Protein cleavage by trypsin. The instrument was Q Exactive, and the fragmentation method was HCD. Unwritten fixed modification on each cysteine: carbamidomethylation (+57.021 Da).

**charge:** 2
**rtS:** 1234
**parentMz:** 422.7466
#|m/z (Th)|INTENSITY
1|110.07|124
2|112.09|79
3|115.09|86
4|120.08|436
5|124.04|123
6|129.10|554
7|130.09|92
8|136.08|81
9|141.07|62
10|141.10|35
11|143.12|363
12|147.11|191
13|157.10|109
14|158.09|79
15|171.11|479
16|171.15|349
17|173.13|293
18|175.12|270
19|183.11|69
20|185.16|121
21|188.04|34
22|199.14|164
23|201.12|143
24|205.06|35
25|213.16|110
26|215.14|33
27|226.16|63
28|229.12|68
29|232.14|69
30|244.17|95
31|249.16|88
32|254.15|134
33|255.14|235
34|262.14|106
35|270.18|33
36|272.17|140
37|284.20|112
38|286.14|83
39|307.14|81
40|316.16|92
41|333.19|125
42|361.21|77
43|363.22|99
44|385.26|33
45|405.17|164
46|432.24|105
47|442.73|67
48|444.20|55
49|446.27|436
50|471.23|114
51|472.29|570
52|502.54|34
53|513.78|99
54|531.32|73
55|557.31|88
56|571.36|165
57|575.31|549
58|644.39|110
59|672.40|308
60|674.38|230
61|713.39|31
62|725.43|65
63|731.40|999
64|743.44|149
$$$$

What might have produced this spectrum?
IGVELTGR
Chance of being right: 0.99

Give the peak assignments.
112.09 Imm-R-17, 143.12 a_2, 158.09 y_1-17, 171.11 b_2, 175.12 y_1, 232.14 y_2, 270.18 b_3, 286.14 internal GVE, 316.16 y_3-17, 333.19 y_3, 446.27 y_4, 557.31 y_5-18, 575.31 y_5, 674.38 y_6, 713.39 y_7-18, 731.40 y_7
Probable second peptide in the scan: VVLVAVDK [z=2] - 147.11 y_1, 199.14 b_2, 262.14 y_2, 361.21 y_3, 432.24 y_4, 531.32 y_5, 644.39 y_6